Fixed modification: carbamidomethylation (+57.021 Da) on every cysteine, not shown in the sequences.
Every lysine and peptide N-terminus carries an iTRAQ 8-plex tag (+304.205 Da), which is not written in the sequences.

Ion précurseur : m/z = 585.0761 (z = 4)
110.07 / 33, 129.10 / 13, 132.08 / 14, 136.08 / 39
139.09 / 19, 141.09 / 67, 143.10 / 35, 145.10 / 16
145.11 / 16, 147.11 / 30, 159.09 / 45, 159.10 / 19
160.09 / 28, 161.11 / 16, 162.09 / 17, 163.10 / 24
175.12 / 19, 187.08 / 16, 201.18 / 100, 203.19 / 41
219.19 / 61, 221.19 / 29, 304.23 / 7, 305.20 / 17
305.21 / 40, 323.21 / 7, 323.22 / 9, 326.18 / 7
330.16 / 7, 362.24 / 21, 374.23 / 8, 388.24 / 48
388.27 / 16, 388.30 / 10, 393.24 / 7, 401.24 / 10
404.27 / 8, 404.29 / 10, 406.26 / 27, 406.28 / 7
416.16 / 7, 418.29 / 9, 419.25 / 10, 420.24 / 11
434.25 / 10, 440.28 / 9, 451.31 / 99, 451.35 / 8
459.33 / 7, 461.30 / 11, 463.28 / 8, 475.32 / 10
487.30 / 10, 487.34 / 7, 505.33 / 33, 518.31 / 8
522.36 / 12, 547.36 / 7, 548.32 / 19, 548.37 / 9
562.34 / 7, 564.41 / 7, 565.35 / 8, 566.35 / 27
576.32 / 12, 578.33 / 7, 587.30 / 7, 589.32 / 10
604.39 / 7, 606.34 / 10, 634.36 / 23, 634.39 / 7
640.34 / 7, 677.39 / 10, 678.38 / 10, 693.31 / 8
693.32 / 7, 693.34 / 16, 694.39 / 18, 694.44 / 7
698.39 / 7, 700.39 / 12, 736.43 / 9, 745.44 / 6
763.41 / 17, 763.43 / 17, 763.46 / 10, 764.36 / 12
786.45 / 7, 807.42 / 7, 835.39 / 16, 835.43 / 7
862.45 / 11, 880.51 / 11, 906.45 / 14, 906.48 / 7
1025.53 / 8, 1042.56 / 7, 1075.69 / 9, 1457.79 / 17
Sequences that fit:
1. TVEEFDKWQDK [0.99]
Molecular formula: C85[13C]21H165N24[15N]3O31 | Theoretical neutral mass: 2336.2780 Da | Matched intensity: 23% | Backbone bonds with an ion: 9 of 10 | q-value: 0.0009 | Neutral mass: 2336.275 Da
Peak labels:
ion	m/z
y1+	451.31
y2+	566.35
y3+	694.39
b1+	406.26
b2+	505.33
b3+	634.36
b4+	763.41
b6+	1025.53
b7+	1457.79
y2-H2O+	548.32
y3-NH3+	677.39
imm(W)	159.09
cleaved tag	305.21

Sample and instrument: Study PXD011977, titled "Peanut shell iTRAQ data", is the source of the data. Material from Arachis hypogaea was analysed. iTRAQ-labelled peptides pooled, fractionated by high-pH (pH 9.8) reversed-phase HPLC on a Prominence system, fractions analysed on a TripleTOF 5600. Conditions of this sample: run type: fraction series; material: shell; extract: high-pH reversed-phase peptide fraction; itraq channels: mixed treatment conditions. The sample was digested using trypsin. Tandem mass spectra were obtained on TripleTOF 5600.